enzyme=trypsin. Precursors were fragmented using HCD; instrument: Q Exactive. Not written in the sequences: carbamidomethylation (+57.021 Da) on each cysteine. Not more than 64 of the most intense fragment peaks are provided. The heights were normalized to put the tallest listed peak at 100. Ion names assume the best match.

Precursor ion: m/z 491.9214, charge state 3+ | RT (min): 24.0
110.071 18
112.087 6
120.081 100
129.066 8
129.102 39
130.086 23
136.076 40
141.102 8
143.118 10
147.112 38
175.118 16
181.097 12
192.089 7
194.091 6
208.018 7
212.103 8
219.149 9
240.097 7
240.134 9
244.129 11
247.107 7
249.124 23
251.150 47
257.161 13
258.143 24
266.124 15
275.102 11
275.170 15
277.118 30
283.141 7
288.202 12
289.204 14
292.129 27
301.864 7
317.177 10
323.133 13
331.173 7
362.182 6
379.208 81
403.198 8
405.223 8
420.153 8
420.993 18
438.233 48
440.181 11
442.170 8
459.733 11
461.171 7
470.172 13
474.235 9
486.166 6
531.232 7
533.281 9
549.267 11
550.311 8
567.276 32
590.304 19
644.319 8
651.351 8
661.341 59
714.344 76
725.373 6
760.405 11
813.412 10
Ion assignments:
immonium F 120.081
b3 379.208
y5 714.344
b7 661.341
y3 438.233
b2 251.150
immonium Y 136.076
y1-H2O 129.102
y1 147.112
y4 567.276
internal-FE 277.118
internal-YQ 292.129
y2-NH3 258.143
internal-FE-CO 249.124
y1-NH3 130.086
b6 590.304
immonium H 110.071
internal-HQ 266.124
y2 275.170
y2-H2O 257.161
internal-FEY 440.181
y4-H2O 549.267
b8 760.405
y6 813.412
b5 533.281
internal-GA 129.066
b7-NH3 644.319
internal-PGG 212.103
internal-QPG 283.141
b7^2 331.173
b3-NH3 362.182
Suggested sequence: LHQPGGAVFEYQK - firm, 99%
Mods: none
Formula: C68H100N18O19
Calculated monoisotopic mass: 1472.7412 Da
Precursor mass error: +0.8 ppm
Explained intensity: 74%
Cleavages seen: 10 of 12
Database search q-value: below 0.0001
Precursor neutral mass: 1472.742 Da
Order not shown by the fragments: L1-H2, P4-G5